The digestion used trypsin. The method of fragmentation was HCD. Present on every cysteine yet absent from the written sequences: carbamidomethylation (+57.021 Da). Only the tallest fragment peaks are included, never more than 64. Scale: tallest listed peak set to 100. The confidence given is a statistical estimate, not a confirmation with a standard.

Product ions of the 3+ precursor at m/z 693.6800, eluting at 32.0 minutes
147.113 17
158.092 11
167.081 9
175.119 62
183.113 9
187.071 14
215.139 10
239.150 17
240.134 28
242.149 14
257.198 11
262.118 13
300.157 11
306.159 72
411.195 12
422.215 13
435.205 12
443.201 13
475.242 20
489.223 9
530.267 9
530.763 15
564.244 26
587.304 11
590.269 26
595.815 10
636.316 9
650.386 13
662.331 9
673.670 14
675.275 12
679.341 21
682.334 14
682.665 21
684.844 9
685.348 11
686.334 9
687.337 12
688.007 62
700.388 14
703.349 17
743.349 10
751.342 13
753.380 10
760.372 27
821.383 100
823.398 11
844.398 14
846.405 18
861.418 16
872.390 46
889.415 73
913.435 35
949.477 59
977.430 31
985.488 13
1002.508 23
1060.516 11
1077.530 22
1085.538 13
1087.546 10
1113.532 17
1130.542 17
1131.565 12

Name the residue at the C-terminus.
Arginine, symbol R.

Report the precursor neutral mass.
2078.018 Da [(m/z − 1.00728) × 3].

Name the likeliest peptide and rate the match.
[Carbamyl]-RNEFLGELQKKEEEMR
Conf.: 99%

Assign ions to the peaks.
821.383  y6
889.415  b7
306.159  y2
175.119  y1
688.007  precursor-NH3^3
949.477  y7
872.390  b7-NH3
760.372  b6
564.244  y4
590.269  b4
1002.508  b8
1077.530  y8
475.242  y7^2
1113.532  b9-NH3
703.349  b5
861.418  a7
530.763  y8-NH3^2
242.149  int(LQ)
187.071  int(GE)
443.201  b3
435.205  y3
675.275  y5-H2O
411.195  y6^2
587.304  y9-NH3^2
685.348  b5-H2O
1060.516  y8-NH3
300.157  int(LGE)
257.198  int(KK)
158.092  y1-NH3
743.349  b6-NH3
595.815  y9^2
530.267  y8-H2O^2
686.334  b5-NH3

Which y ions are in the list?
y1, y2, y3, y4, y6, y7, y8 and y9.

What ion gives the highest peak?
The peak at m/z 821.383 is y6: the last 6 residues (KEEEMR), charge 1+.